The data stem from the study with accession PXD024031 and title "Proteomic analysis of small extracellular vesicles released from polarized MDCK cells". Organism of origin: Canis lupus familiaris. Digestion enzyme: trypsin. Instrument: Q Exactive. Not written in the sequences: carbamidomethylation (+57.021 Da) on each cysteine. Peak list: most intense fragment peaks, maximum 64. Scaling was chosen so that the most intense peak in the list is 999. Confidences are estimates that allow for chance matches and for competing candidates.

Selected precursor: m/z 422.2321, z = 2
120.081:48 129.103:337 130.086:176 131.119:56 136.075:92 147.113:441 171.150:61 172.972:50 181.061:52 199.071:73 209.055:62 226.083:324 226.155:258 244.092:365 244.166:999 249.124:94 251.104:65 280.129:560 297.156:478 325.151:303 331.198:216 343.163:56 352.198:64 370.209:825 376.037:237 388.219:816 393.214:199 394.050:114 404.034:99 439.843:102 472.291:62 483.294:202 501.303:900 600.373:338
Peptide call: ENVLGSPK, 99%
Modifications: none; Chemical formula: C36H62N10O13; Monoisotopic mass: 842.4498 Da; Error: -0.2 ppm; Share of listed intensity explained: 72%; Backbone bonds with an ion: 6 of 7; Species: Canis lupus; Order taken from the database: E1-N2
What each peak is: y1 147.113; y2 244.166; y3 331.198; y4 388.219; y5 501.303; y6 600.373; b2 244.092; b3 343.163; y1-H2O 129.103; y1-NH3 130.086; y2-H2O 226.155; y4-H2O 370.209; y5-H2O 483.294; b2-H2O 226.083; b3-H2O 325.151